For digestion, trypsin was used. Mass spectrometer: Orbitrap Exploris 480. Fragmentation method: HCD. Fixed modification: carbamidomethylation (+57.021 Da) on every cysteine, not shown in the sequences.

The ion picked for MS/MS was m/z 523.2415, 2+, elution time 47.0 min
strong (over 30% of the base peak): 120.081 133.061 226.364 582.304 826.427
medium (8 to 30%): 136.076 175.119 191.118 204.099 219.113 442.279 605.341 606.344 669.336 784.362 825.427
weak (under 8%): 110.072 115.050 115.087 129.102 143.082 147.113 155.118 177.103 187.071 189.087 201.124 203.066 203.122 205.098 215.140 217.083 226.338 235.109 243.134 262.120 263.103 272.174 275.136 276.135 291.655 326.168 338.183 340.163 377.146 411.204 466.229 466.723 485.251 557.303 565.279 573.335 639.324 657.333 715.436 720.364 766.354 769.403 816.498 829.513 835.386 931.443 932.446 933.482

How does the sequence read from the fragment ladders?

The precursor ion at m/z 523.2415 carries charge 2+, so its neutral mass is 1044.468 Da.

The y series is read from the C-terminus and starts from water plus a proton (19.018):
y1 175.119: +156.101 = R
y2 338.183: +163.064 = Y
y3 485.251: +147.068 = F
y4 582.304: +97.053 = P
y5 669.336: +87.032 = S
y6 784.362: +115.026 = D
Delta (MH+ - last y): 261.11 = tentatively F + N, order unknown

b ions, from the N-terminus, starting at a proton (1.007):
b ion 115.050: +114.043 = tentatively N, or G + G
b ion 262.120: +147.070 = F
b ion 377.146: +115.026 = D

From these steps alone: {114.043}FDSPFYR.

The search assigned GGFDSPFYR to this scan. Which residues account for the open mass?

GG accounts for the 114.043 gap (calc. 114.043).
Calculated mass 1044.466 Da; observed 1044.468 Da.

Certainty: high
Peak identities: 115.050 [b2] | 120.081 [Imm-F] | 136.076 [Imm-Y] | 175.119 [y1] | 177.103 [int GF-CO] | 203.066 [int DS] | 205.098 [int GF] | 235.109 [int FD-CO] | 262.120 [b3] | 263.103 [int FD] | 291.655 [y4^2+] | 326.168 [y5-H2O^2+] | 338.183 [y2] | 377.146 [b4] | 485.251 [y3] | 565.279 [y4-NH3] | 582.304 [y4] | 669.336 [y5] | 766.354 [y6-H2O] | 784.362 [y6]
Probably mixed in: AFGYYGPLR/2 at m/z 522.27, with 219.113 [b2] | 276.135 [b3] | 442.279 [y4] | 605.341 [y5] | 825.427 [y7]